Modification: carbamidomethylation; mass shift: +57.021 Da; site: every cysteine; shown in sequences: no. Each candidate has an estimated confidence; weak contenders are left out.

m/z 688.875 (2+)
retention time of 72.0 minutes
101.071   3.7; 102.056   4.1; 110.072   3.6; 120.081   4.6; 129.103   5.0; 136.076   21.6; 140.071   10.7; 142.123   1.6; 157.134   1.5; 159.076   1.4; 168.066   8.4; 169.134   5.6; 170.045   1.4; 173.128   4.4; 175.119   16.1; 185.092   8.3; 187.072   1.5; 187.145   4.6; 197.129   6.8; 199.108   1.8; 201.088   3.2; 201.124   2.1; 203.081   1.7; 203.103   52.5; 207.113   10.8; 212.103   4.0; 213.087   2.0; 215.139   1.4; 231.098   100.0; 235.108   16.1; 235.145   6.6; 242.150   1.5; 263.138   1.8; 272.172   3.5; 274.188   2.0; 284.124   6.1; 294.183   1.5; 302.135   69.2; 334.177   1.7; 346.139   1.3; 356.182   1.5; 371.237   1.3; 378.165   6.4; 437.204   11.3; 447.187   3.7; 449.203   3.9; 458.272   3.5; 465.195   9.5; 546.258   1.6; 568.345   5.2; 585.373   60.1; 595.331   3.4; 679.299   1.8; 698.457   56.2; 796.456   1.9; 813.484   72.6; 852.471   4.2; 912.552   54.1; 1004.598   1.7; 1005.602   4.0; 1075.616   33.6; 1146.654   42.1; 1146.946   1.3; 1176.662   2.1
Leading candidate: TEAYVDIPTIVR (0.99)
Theoretical neutral mass: 1375.7347 Da | Share of listed intensity explained: 87% | Residues whose order the peaks leave open: T1-E2, P8-I10
Peak identities:
y1: 175.12
y2: 274.19
y5: 585.37
y6: 698.46
y7: 813.48
y8: 912.55
y9: 1075.62
y10: 1146.65
b2: 231.10
b3: 302.14
b4: 465.20
b6: 679.30
y5-NH3: 568.35
y7-NH3: 796.46
b2-H2O: 213.09
b3-H2O: 284.12
b4-H2O: 447.19
b5-H2O: 546.26
a2: 203.10
a4: 437.20
internal TI-CO: 187.15
internal TI-H2O: 197.13
internal PT: 199.11
internal EA: 201.09
internal AY-CO: 207.11
internal TI: 215.14
internal AY: 235.11
internal YV-CO: 235.15
internal YV: 263.14
internal AYV: 334.18
internal YVD: 378.17
internal AYVD: 449.20
imm(E): 102.06
imm(Y): 136.08

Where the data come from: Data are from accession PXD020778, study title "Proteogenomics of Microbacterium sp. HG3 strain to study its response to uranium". The biological material was derived from Microbacterium sp. Experimental condition: strain: HG3. Protease for the digest: trypsin. Mass spectrometer: Q Exactive HF.